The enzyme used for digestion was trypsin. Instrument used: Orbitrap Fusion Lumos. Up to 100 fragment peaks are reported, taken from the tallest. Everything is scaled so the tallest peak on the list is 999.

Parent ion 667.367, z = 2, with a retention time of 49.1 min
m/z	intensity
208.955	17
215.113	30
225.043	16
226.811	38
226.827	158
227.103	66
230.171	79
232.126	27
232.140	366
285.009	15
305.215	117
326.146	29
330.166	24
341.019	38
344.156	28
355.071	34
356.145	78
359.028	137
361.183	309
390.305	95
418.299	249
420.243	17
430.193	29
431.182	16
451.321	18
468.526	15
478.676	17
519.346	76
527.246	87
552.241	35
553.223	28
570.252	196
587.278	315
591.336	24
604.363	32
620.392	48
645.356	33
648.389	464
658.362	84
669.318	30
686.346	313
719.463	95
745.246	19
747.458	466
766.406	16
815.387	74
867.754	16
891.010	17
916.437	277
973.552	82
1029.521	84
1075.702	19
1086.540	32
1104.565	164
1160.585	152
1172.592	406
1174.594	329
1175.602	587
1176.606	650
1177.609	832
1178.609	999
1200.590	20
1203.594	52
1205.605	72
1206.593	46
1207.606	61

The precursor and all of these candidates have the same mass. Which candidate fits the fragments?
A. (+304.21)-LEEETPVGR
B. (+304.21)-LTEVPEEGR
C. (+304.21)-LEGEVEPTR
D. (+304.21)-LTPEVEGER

B
Compare the matched b and y ions: 4 for A, 11 for B, 3 for C and 6 for D.

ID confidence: firm, 99%
Fragment annotation: 747.458 = b4, 648.389 = b3, 232.140 = y2, 587.278 = y5, 686.346 = y6, 361.183 = y3, 916.437 = y8, 418.299 = b1, 570.252 = y5-NH3, 305.215 = tag ion, 390.305 = a1, 719.463 = a4, 658.362 = precursor-H2O^2+, 973.552 = b6, 356.145 = PEE internal, 519.346 = b2, 815.387 = y7, 620.392 = a3, 669.318 = y6-NH3, 215.113 = y2-NH3, 344.156 = y3-NH3, 330.166 = TEV internal